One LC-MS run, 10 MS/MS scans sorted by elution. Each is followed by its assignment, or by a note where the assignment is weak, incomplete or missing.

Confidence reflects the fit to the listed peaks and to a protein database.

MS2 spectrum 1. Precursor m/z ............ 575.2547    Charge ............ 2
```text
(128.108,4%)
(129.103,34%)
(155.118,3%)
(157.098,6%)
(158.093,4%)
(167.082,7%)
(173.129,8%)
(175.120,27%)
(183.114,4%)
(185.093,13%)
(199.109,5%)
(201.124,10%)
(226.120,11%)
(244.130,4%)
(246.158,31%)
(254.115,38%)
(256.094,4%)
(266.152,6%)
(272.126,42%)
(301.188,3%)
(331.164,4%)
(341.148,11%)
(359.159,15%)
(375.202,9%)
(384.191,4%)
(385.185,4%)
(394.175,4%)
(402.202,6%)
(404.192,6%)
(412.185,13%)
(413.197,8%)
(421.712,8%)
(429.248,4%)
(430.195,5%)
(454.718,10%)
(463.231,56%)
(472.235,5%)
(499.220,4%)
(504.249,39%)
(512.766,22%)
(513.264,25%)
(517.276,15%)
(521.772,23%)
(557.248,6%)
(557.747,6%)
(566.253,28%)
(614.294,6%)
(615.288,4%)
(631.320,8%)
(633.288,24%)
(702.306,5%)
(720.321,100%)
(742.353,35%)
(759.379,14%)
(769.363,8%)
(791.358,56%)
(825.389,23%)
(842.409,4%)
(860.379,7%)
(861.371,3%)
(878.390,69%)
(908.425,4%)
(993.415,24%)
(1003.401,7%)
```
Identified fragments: 175.120 (y1 +R); 246.158 (y2 +A); 375.202 (y3 +E); 504.249 (y4 +E); 633.288 (y5 +E); 720.321 (y6 +S); 791.358 (y7 +A); 878.390 (y8 +S); 993.415 (y9 +D); 157.098 (b1 +[+27.9949]-K); 272.126 (b2 +D); 359.159 (b3 +S); 430.195 (b4 +A); 158.093 (y1-17); 702.306 (y6-18); 860.379 (y8-18); 861.371 (y8-17); 254.115 (b2-18); 341.148 (b3-18); 412.185 (b4-18); 499.220 (b5-18); 129.103 (a1); 244.130 (a2); 331.164 (a3); 402.202 (a4); 566.253 (prec-18^2+)
Best match: [+27.9949]-KDSASEEEAR
ID confidence: 50%
Close rivals: K[+27.9949]DSASEEEAR [35%]

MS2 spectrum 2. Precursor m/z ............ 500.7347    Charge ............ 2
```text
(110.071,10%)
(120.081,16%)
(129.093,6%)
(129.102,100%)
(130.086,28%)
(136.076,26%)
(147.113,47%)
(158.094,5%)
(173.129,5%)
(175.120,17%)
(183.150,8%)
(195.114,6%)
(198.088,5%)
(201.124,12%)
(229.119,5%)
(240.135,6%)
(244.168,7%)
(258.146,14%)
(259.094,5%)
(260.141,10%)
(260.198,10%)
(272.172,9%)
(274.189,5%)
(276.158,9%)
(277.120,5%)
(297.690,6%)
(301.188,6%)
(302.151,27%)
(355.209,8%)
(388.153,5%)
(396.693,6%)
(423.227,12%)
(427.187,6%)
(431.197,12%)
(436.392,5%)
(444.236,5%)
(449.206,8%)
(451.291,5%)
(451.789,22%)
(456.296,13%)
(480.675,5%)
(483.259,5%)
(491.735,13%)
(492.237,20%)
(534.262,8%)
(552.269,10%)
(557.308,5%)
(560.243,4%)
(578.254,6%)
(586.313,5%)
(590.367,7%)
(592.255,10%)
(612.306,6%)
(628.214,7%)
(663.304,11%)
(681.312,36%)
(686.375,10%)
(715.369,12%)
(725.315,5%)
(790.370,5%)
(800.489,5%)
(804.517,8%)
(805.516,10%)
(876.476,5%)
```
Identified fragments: 147.113 (y1 +K); 276.158 (y2 +E); 423.227 (y3 +F); 552.269 (y4 +E); 681.312 (y5 +E); 449.206 (b3 +[+27.9949]-YKE); 578.254 (b4 +E); 725.315 (b5 +F); 129.102 (y1-18); 130.086 (y1-17); 258.146 (y2-18); 534.262 (y4-18); 663.304 (y5-18); 396.693 (y6-17^2+); 302.151 (b2-18); 431.197 (b3-18); 560.243 (b4-18); 491.735 (prec-18^2+); 259.094 (EE internal); 277.120 (EF internal); 120.081 (imm. F); 136.076 (imm. Y)
Best match: [+27.9949]-YKEEFEK
ID confidence: 90%

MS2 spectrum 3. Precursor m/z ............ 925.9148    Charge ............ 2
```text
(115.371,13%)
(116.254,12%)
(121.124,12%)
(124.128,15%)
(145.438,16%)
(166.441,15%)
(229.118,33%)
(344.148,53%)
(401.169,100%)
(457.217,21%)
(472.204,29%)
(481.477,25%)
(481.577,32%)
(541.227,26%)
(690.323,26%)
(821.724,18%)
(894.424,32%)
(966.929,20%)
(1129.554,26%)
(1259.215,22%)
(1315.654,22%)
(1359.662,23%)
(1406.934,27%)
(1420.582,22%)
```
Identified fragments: 457.217 (y3 +YM[+15.9949]K); 690.323 (y11^2+); 229.118 (b2 +[+27.9949]-SL); 344.148 (b3 +D); 401.169 (b4 +G); 472.204 (b5 +A); 541.227 (b6-18)
Best match: [+27.9949]-SLDGASVNENHEIYM[+15.9949]K
ID confidence: 40%

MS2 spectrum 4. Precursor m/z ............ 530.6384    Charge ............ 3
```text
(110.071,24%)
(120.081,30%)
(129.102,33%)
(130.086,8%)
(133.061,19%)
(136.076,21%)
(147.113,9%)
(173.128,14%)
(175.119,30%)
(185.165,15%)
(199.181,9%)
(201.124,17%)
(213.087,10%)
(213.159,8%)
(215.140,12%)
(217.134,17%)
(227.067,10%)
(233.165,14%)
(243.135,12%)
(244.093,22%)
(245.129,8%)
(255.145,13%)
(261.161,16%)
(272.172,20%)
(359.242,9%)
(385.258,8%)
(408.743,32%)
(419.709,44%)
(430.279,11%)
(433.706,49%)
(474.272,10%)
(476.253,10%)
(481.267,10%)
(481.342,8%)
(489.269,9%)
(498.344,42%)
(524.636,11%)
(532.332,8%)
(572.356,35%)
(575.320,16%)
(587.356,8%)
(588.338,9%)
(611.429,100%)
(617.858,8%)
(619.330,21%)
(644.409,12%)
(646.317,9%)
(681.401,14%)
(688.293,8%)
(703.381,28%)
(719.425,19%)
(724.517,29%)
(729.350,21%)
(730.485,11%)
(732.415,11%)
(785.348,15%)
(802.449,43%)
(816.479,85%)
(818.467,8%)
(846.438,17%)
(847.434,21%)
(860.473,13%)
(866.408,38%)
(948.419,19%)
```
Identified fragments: 175.119 (y1 +R); 272.172 (y2 +P); 385.258 (y3 +I); 498.344 (y4 +I); 611.429 (y5 +I); 724.517 (y6 +I); 681.401 (y11^2+); 729.350 (b6); 866.408 (b7 +H); 433.706 (b7^2+); 255.145 (y2-17); 201.124 (a2); 524.636 (prec-18^3+); 110.071 (imm. H)
Best match: [+27.9949]-ISKEQDHIIIIPR
ID confidence: 85%

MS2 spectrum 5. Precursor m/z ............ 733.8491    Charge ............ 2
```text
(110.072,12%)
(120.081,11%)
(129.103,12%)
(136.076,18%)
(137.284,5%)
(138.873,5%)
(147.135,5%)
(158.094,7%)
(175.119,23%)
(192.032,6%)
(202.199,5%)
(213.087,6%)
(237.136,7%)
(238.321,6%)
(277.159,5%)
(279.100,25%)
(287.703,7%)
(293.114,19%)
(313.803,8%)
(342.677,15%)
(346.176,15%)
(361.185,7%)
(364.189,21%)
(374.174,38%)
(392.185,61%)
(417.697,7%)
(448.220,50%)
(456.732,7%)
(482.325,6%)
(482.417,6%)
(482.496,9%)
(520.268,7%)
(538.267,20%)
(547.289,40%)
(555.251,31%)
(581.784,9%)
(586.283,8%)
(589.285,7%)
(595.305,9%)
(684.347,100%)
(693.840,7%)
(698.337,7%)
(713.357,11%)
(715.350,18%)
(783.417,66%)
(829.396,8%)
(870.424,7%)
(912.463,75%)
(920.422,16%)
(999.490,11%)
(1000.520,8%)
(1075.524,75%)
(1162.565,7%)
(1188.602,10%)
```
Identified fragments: 175.119 (y1 +R); 361.185 (y3 +GE); 448.220 (y4 +S); 547.289 (y5 +V); 684.347 (y6 +H); 342.677 (y6^2+); 783.417 (y7 +V); 912.463 (y8 +E); 456.732 (y8^2+); 1075.524 (y9 +Y); 538.267 (y9^2+); 1188.602 (y10 +L); 279.100 (b2 +[+27.9949]-YS); 392.185 (b3 +L); 555.251 (b4 +Y); 920.422 (b7 +EVH); 158.094 (y1-17); 374.174 (b3-18); 364.189 (a3); 237.136 (VH internal); 277.159 (LY internal); 293.114 (YE internal); 110.072 (imm. H); 136.076 (imm. Y)
Best match: [+27.9949]-YSLYEVHVSGER
ID confidence: 85%

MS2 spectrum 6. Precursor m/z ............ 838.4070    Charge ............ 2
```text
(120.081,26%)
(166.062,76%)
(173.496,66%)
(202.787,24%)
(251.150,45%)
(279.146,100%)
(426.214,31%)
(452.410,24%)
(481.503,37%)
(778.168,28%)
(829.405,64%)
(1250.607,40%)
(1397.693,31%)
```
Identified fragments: 1250.607 (y12); 166.062 (b1 +[+27.9949]-H); 279.146 (b2 +L); 426.214 (b3 +F); 251.150 (a2); 829.405 (prec-18^2+); 120.081 (imm. F)
Best match: [+27.9949]-HLFSSTENLAAGSWK
ID confidence: 40%

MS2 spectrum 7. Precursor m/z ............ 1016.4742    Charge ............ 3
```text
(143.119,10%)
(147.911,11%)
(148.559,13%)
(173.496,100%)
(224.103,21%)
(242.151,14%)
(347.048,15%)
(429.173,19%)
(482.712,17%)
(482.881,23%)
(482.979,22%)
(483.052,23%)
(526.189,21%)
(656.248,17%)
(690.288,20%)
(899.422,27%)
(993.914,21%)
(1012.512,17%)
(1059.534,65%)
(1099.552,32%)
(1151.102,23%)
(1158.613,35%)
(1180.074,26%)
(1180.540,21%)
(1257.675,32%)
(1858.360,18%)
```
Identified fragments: 899.422 (y8); 1012.512 (y9 +L); 1099.552 (y10 +S); 429.173 (b4); 690.288 (b6 +NF); 526.189 (b5-17)
Best match: DANQNFGPSYNQGQTVNLSLDLTHNN[+0.9840]GK
ID confidence: 45%
Close rivals: DANQNFGPSYNQGQTVNLSLDLTHN[+0.9840]NGK [10%]

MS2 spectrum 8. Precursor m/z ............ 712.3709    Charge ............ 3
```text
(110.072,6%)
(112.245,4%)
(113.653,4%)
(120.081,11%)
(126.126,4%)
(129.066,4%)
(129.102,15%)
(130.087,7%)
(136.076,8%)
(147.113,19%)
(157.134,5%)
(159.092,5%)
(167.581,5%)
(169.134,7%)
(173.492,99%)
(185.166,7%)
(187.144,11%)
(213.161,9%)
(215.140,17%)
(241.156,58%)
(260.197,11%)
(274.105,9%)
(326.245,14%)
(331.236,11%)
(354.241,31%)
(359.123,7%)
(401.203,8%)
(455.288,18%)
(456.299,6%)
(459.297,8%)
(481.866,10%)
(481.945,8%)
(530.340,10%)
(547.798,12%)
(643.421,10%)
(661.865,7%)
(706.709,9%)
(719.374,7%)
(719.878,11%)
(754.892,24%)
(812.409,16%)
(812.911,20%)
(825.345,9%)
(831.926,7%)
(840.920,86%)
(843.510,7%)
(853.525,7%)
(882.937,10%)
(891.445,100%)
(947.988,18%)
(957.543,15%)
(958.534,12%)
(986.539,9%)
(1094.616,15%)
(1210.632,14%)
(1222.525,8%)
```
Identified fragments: 147.113 (y1 +K); 260.197 (y2 +I); 331.236 (y3 +A); 459.297 (y4 +Q); 530.340 (y5 +A); 643.421 (y6 +L); 957.543 (y9 +DQA); 1094.616 (y10 +H); 547.798 (y10^2+); 661.865 (y12^2+ +ID); 719.374 (y13^2+ +D); 754.892 (y14^2+ +A); 812.409 (y15^2+ +D); 840.920 (y16^2+ +G); 891.445 (y17^2+ +T); 947.988 (y18^2+ +I); 241.156 (b2 +[+27.9949]-IV); 354.241 (b3 +I); 455.288 (b4 +T); 129.102 (y1-18); 130.087 (y1-17); 831.926 (y16-18^2+); 882.937 (y17-17^2+); 213.161 (a2); 326.245 (a3); 706.709 (prec-17^3+); 187.144 (IT-28 internal); 215.140 (IT internal); 274.105 (TGD internal); 359.123 (GDAD internal); 110.072 (imm. H); 719.878 (y13^2+ M+1); 812.911 (y15^2+ M+1)
Best match: [+27.9949]-IVITGDADIDHDQALAQAIK
ID confidence: 85%

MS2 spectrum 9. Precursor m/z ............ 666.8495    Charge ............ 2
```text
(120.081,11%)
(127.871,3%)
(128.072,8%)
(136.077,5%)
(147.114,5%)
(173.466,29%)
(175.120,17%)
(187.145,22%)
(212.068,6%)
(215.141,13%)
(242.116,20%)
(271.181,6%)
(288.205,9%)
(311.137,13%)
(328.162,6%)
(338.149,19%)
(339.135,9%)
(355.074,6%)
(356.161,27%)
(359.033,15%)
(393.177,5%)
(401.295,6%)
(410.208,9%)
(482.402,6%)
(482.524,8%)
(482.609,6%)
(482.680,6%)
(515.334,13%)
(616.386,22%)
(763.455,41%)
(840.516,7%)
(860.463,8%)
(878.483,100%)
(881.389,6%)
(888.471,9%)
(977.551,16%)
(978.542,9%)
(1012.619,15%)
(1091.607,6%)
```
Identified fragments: 175.120 (y1 +R); 288.205 (y2 +I); 401.295 (y3 +I); 515.334 (y4 +N); 616.386 (y5 +T); 763.455 (y6 +F); 878.483 (y7 +D); 977.551 (y8 +V); 1091.607 (y9 +N); 128.072 (b1 +[+27.9949]-V); 242.116 (b2 +N); 356.161 (b3 +N); 271.181 (y2-17); 860.463 (y7-18); 338.149 (b3-18); 339.135 (b3-17); 328.162 (a3); 120.081 (imm. F)
Best match: [+27.9949]-VNNVDFTNIIR
ID confidence: 85%

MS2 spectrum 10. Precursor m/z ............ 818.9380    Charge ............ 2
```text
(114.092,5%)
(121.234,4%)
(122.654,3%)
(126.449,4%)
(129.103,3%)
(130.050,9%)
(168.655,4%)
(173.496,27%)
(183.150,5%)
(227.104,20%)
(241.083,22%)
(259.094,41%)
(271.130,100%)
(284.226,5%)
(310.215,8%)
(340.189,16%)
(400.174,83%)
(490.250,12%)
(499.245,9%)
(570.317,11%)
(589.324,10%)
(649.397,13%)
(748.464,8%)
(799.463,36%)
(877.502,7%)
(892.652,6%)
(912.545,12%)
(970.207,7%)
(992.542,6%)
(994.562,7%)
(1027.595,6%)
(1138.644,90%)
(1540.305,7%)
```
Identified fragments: 490.250 (y4); 589.324 (y5 +V); 799.463 (y7 +PL); 912.545 (y8 +L); 1138.644 (y10 +PE); 271.130 (b2 +[+27.9949]-IE); 400.174 (b3 +E); 499.245 (b4 +V); 129.103 (y1-18); 114.092 (a1); 227.104 (PE internal); 241.083 (EE-18 internal); 259.094 (EE internal); 310.215 (PLV internal); 340.189 (PEL internal); 649.397 (PELPLV internal)
Best match: [+27.9949]-IEEVPELPLVVEDK
ID confidence: 85%

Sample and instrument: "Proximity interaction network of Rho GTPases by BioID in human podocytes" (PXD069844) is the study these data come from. The sample analysed here came from Homo sapiens. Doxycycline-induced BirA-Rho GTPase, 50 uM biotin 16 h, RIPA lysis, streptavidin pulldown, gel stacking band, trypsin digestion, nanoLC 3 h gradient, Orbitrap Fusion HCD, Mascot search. Sample conditions: material: immortalized podocytes, streptavidin pulldown; treatment: BioID bait Rac1; genotype: wild type. enzyme=trypsin. Data were collected on Orbitrap Fusion.